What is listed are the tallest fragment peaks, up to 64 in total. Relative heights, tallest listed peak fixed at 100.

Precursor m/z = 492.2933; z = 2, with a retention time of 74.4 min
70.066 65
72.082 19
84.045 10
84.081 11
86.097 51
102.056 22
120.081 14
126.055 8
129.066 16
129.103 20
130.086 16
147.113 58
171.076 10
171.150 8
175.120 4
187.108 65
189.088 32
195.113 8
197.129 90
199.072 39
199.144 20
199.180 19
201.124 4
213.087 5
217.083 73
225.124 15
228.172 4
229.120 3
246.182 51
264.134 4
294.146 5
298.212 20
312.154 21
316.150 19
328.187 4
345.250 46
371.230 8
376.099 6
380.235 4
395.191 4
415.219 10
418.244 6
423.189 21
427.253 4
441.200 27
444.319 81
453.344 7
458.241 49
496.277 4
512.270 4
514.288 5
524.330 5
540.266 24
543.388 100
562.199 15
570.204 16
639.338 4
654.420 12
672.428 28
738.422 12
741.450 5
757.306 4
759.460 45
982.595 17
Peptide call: [Gln->pyro-Glu]-QISEVVVVK [0.99]
Precursor mass error: +2.2 ppm; Share of listed intensity explained: 74%; Bond coverage: 7 of 8; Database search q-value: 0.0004; Source protein: Cold-inducible RNA-binding protein (CIRBP, Q14011); Protein positions: 31-39; Organism: Homo sapiens; Neutral mass: 982.572 Da; Order not fixed by the main ion series: Q1-I2
Fragment assignments: 147.113 = y1 | 246.182 = y2 | 345.250 = y3 | 444.319 = y4 | 543.388 = y5 | 672.428 = y6 | 759.460 = y7 | 380.235 = y7 2+ | 225.124 = b2 | 312.154 = b3 | 441.200 = b4 | 540.266 = b5 | 639.338 = b6 | 129.103 = y1-H2O | 130.086 = y1-NH3 | 228.172 = y2-H2O | 654.420 = y6-H2O | 741.450 = y7-H2O | 371.230 = y7-H2O 2+ | 294.146 = b3-H2O | 423.189 = b4-H2O | 84.045 = a1 | 197.129 = a2 | 512.270 = a5 | 171.150 = internal-VV-CO | 189.088 = internal-SE-CO | 199.072 = internal-SE-H2O | 199.144 = internal-VV | 201.124 = internal-IS | 217.083 = internal-SE | 229.120 = internal-EV | 298.212 = internal-VVV | 316.150 = internal-SEV | 328.187 = internal-EVV | 415.219 = internal-SEVV | 427.253 = internal-EVVV | 72.082 = V immonium | 84.081 = K-NH3 immonium | 86.097 = L/I immonium | 102.056 = E immonium

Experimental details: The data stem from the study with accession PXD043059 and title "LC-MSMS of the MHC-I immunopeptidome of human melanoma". Sample: Homo sapiens. Sample details: extract: MHC class I immunoprecipitated peptides. Protease digestion: not performed. The mass spectrometer used for acquisition was orbitrap.